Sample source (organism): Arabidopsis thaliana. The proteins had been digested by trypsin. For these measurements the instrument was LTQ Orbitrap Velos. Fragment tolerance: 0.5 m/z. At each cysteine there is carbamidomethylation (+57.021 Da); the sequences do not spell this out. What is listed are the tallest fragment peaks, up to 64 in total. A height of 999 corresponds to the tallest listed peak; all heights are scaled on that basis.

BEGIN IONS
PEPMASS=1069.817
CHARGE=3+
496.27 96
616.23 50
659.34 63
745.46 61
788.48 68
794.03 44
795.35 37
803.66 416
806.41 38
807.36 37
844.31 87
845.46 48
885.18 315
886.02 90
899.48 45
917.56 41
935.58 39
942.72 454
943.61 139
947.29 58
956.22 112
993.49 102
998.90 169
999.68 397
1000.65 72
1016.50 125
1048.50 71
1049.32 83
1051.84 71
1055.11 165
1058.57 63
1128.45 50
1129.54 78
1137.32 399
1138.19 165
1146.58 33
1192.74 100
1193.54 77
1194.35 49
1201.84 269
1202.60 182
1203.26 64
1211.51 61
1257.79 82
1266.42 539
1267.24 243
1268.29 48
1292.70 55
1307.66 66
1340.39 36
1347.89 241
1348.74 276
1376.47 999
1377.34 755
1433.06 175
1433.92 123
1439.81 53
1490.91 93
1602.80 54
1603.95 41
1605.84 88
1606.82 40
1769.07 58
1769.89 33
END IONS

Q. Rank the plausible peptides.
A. ETLLGYEEFELDYPSEYITAVEGCHDK
Estimated probability: 0.99
Next best: none in contention

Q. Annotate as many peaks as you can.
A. 496.27 b5-H2O; 616.23 y5; 659.34 b6-H2O; 745.46 y6; 788.48 b7-H2O; 803.66 y14^2; 806.41 b7; 844.31 y7; 845.46 y7 M+1; 885.18 y15^2; 917.56 b8-H2O; 935.58 b8; 942.72 y16^2; 993.49 y25^3; 998.90 y17^2; 1016.50 y9; 1129.54 y10; 1137.32 y19^2; 1192.74 y20-H2O^2; 1201.84 y20^2; 1211.51 b10; 1266.42 y21^2; 1292.70 y11; 1347.89 y22^2; 1376.47 y23^2; 1433.06 y24^2; 1439.81 b12; 1602.80 b13; 1603.95 b13 M+1; 1605.84 y14; 1606.82 y14 M+1

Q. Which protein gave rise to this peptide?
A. Jacalin-related lectin 11 (JAL11, Q5XF82), residues 355 to 381; number of other genes with the same peptide: 1.

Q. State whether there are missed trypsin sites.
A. None were missed.

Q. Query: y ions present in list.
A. y5, y6, y7, y9, y10, y11, y14, y15, y16, y17, y19, y20, y21, y22, y23, y24 and y25.